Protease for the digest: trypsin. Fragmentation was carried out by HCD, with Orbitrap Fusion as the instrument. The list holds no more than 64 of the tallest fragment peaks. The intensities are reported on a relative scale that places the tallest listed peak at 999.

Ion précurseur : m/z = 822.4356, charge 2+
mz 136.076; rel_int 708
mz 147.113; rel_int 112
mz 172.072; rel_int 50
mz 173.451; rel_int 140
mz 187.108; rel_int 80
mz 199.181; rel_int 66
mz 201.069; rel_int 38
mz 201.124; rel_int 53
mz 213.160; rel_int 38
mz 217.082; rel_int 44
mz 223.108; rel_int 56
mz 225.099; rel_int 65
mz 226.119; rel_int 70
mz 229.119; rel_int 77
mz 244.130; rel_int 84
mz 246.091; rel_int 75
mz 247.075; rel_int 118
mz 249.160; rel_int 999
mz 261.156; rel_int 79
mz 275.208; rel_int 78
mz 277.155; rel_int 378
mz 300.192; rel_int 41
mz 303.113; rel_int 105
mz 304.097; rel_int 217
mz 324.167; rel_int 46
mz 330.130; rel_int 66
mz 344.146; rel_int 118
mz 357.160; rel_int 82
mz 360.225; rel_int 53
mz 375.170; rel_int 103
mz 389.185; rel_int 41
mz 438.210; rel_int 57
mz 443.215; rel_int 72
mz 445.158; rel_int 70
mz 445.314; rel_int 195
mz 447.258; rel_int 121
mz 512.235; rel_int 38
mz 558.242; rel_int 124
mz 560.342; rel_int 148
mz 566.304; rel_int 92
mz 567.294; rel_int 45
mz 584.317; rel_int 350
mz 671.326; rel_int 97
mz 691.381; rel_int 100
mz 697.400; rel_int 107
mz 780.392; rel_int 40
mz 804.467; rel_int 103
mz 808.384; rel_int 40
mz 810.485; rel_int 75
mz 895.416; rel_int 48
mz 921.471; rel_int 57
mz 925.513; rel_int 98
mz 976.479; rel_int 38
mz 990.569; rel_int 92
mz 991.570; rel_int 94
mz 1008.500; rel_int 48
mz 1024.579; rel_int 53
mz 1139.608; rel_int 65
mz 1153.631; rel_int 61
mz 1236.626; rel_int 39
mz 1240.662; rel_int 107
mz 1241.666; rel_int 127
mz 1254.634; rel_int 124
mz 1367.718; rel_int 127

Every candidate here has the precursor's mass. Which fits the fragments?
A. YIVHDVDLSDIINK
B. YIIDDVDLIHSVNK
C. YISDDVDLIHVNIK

B. A count of matched b and y ions gives 5 for A, 13 for B and 3 for C.

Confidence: very high
Explained peaks: Imm-Y 136.076; y1 147.113; int SV 187.108; int ID-CO 201.124; int HS 225.099; int ID 229.119; y2-NH3 244.130; a2 249.160; y2 261.156; b2 277.155; int HSV 324.167; int DDV 330.130; int IDD 344.146; y3 360.225; int HSVN 438.210; int IDDV 443.215; int DDVD 445.158; y4 447.258; y5-H2O 566.304; y5-NH3 567.294; y5 584.317; y6 697.400; y7 810.485; y8 925.513; y9 1024.579; y10 1139.608; y11-H2O 1236.626; y11 1254.634; y12 1367.718